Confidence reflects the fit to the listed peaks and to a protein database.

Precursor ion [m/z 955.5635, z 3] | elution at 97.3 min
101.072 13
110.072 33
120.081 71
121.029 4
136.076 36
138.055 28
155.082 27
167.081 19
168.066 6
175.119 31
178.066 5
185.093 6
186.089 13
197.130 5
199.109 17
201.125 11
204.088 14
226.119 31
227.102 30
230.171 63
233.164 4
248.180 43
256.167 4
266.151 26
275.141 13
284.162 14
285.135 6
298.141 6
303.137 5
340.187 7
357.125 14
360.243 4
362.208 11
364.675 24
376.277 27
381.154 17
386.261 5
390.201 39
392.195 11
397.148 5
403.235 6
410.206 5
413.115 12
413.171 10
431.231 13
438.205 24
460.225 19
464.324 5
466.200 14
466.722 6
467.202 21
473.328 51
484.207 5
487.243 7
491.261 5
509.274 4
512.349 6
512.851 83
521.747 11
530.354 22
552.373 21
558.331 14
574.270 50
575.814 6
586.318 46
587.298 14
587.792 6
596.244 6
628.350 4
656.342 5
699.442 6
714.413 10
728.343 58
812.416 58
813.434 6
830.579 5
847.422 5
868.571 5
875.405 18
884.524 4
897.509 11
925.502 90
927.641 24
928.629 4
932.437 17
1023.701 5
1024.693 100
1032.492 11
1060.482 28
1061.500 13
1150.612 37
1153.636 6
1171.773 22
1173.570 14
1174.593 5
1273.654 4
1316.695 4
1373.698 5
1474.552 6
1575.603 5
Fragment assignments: [(376.277, "y1"), (473.328, "y2"), (830.579, "y3"), (927.641, "y4"), (464.324, "y4(2+)"), (1024.693, "y5"), (512.851, "y5(2+)"), (390.201, "b1"), (586.318, "b3"), (812.416, "b5"), (925.502, "b6"), (1150.612, "b9"), (1316.695, "b11-H2O"), (362.208, "a1"), (558.331, "a3"), (897.509, "a6"), (226.119, "internal-PGA"), (266.151, "internal-PSV-H2O"), (284.162, "internal-PSV"), (340.187, "internal-PEI"), (410.206, "internal-PGAPS"), (431.231, "internal-PSVF"), (509.274, "internal-PGAPSV"), (552.373, "internal-PPK[TMT6plex]"), (699.442, "internal-FPPK[TMT6plex]"), (120.081, "immonium F"), (230.171, "whole tag")]
Hits: {"[TMT6plex]-C[Carbamidomethyl]PVPEIPGAPSVFIFPPK[TMT6plex]PK[TMT6plex]": 0.99}
Elemental formula: C129[13C]12H221N26[15N]3O31S; Backbone bonds with an ion: 10 of 19; Precursor neutral mass: 2863.669 Da

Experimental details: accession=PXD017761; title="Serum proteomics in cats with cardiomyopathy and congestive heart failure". Source species: Felis catus. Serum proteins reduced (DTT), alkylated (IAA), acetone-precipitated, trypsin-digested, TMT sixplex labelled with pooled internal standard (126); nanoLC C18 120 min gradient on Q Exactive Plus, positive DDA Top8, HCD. Conditions of this sample: material: serum. Proteins were cut into peptides with trypsin.